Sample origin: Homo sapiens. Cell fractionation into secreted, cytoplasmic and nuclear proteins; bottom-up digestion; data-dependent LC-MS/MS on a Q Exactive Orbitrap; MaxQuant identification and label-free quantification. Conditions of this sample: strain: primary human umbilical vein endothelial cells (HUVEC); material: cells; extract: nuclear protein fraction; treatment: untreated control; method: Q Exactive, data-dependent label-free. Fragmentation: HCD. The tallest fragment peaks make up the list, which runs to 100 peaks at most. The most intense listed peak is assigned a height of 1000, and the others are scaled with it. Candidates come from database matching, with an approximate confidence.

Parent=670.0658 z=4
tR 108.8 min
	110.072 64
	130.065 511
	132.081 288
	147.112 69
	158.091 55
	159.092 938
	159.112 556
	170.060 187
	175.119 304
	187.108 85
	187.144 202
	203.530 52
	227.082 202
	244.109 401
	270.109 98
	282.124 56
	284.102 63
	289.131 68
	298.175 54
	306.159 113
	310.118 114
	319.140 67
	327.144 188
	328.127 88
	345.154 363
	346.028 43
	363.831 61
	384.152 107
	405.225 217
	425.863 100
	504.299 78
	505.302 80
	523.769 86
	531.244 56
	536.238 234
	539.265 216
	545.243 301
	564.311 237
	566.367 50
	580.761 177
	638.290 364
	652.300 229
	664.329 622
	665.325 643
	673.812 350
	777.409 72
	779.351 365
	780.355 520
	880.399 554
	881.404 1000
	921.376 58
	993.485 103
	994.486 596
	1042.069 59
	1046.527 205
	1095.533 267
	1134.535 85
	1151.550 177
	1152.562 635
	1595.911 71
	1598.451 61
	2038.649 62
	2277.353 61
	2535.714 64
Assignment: EESLRN(+0.98)YYEQWGKLTDC(+57.02)VVMR - low; else EESLRNYYEQ(+0.98)WGKLTDC(+57.02)VVMR - very low; else EESLRNYYEQWGKLTDC(+57.02)VVMR as its M+1 isotope - very low
Protein's organism: Homo sapiens
Neutral mass: 2676.234 Da
Ions assigned (top candidate): y1-NH3 = 158.091, Imm-W = 159.092, y1 = 175.119, y2-NH3 = 289.131, y2 = 306.159, y3 = 405.225, y4 = 504.299, y5 = 664.329, y6 = 779.351, y7 = 880.399, y8 = 993.485